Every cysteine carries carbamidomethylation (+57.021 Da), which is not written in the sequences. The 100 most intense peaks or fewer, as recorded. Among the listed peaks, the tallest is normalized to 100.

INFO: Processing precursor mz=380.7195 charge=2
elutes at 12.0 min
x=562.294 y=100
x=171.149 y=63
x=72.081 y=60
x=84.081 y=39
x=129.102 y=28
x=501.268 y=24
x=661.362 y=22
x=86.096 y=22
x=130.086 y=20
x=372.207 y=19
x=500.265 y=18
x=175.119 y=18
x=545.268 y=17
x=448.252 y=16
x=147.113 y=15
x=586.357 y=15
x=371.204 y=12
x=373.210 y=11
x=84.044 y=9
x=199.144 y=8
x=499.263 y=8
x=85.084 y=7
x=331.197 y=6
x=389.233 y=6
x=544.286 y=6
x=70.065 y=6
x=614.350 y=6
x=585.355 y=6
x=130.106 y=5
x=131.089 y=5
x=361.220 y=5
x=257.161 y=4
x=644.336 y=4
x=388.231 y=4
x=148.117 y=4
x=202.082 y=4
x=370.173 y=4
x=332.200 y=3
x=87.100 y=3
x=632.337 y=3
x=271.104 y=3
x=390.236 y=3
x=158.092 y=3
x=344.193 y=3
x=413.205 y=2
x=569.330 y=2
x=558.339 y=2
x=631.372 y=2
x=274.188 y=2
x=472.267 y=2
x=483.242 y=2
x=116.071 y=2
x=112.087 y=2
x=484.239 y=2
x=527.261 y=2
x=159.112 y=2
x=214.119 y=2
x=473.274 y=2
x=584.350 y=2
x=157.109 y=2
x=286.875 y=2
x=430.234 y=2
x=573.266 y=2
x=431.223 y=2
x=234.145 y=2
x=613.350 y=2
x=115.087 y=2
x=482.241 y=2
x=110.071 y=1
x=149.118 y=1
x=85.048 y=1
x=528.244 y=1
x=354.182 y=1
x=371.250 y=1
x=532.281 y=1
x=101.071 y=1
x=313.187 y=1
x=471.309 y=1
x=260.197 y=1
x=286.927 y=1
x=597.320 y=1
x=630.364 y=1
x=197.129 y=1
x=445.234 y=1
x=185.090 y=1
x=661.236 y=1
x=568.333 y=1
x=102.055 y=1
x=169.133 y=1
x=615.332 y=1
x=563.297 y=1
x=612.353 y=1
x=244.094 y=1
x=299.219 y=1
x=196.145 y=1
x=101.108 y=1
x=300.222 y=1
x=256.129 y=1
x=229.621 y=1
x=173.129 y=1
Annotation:
mz,ion
72.08,imm V
112.09,imm R-NH3
157.11,y1-H2O
158.09,y1-NH3
171.15,a2
175.12,y1
199.14,b2
202.08,int(NS)
214.12,int(VN)
257.16,y2-NH3
274.19,y2
313.19,b3
344.19,y3-NH3
361.22,y3
372.21,parent-NH3^2
431.22,y4-NH3
448.25,y4
544.29,y5-H2O
545.27,y5-NH3
562.29,y5
563.30,y5+i
644.34,y6-NH3
661.36,y6
Top hit: VVNSSVR
How sure: firm
Calculated mass: 759.4239 Da | Explained intensity: 50% | Bond coverage: 6 of 6 | Protein: Protein CHAPERONE-LIKE PROTEIN OF POR1, chloroplastic (KIW84_066254, A0A9D4WH93) | Protein's organism: Pisum sativum | Precursor neutral mass: 759.424 Da

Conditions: Taxonomy: Lathyrus oleraceus. Sample conditions: material: chloroplast membrane fraction; extract: sucrose gradient membrane fraction, in-gel tryptic digest. Digestion of the proteins employed trypsin. Instrument used: Orbitrap Eclipse.